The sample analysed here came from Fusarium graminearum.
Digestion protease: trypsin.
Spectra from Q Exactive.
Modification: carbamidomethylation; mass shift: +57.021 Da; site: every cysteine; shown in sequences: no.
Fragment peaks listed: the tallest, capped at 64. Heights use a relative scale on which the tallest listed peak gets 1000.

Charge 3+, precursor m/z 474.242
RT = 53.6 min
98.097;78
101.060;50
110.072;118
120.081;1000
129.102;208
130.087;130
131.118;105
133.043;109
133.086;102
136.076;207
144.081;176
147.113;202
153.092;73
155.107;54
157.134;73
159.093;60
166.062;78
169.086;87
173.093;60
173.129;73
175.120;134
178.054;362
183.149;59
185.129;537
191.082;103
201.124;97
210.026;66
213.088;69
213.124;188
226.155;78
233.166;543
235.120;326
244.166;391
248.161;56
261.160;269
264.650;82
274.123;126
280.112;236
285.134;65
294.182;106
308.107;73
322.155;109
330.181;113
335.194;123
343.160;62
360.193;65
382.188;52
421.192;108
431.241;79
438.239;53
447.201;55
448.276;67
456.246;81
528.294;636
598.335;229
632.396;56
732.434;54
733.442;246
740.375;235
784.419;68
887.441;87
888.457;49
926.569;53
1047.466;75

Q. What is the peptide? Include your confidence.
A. {"IFICFPDPHFK": 0.99}

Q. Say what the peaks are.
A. y1 at 147.113; y2 at 294.182; y3 at 431.241; y4 at 528.294; y4²⁺ at 264.650; y6 at 740.375; y7 at 887.441; y8 at 1047.466; b2 at 261.160; y1-H2O at 129.102; y1-NH3 at 130.087; a2 at 233.166; int(PHF) at 382.188; int(FIC) at 421.192; int(PDPH) at 447.201; H immonium at 110.072; F immonium at 120.081; C(cam) immonium at 133.043

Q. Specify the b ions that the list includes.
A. b2.